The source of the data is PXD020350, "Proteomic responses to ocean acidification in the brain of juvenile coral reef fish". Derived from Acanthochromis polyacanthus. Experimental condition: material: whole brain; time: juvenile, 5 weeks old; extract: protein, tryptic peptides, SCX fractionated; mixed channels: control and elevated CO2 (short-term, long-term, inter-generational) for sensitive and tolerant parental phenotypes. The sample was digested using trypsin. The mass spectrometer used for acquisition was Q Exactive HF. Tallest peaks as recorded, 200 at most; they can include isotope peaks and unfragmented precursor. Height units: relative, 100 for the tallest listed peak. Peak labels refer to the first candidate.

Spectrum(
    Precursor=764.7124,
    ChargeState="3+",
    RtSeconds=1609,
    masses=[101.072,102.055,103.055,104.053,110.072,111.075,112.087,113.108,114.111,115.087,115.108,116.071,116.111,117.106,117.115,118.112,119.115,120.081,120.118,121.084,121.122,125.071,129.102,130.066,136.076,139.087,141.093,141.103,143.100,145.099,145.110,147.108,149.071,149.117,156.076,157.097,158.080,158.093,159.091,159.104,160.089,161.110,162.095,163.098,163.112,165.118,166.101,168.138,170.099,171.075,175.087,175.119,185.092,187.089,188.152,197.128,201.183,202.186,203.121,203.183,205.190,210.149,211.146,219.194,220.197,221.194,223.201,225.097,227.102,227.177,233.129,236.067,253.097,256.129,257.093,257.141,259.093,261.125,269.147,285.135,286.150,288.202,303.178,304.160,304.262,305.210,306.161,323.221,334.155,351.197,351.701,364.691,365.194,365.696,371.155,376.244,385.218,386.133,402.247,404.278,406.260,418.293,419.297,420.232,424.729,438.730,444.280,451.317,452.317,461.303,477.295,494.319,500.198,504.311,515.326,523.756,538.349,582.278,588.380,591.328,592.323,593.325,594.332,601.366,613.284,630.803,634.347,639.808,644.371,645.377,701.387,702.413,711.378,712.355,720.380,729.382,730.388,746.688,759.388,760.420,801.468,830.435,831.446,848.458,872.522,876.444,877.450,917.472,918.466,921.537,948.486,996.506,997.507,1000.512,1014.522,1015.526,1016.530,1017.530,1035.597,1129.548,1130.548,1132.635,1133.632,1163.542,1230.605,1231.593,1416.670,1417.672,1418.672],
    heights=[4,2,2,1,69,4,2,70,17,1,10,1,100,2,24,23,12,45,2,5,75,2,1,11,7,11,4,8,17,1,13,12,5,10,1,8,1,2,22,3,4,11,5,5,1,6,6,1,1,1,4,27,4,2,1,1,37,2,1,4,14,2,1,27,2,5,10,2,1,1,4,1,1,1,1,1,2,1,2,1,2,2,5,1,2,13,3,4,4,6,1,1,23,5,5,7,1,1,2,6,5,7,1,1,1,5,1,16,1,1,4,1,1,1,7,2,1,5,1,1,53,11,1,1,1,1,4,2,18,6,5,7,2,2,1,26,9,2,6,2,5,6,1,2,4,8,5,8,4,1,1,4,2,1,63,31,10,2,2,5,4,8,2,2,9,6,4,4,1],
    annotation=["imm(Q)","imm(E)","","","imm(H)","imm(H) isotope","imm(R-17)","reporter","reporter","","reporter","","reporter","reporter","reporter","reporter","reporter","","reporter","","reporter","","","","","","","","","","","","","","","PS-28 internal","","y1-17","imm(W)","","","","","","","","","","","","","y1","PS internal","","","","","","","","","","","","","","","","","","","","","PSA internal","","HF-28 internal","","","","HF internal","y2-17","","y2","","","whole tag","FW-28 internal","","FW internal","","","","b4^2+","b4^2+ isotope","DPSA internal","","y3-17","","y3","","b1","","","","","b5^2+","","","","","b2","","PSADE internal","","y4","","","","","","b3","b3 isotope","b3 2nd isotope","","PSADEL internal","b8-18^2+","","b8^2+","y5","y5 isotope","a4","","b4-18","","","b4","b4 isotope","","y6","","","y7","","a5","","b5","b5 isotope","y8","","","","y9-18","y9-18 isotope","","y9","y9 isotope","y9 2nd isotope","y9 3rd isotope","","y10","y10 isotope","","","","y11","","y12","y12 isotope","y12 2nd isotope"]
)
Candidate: (+304.21)-TADHFWTDPSADELVQR
Confidence: 99%
Chemical formula: C94[13C]7H150N27[15N]O33 | Calculated monoisotopic mass: 2291.1125 Da | Mass error: +1.2 ppm | Observed mass: 2291.115 Da | Residues the ladder does not order: none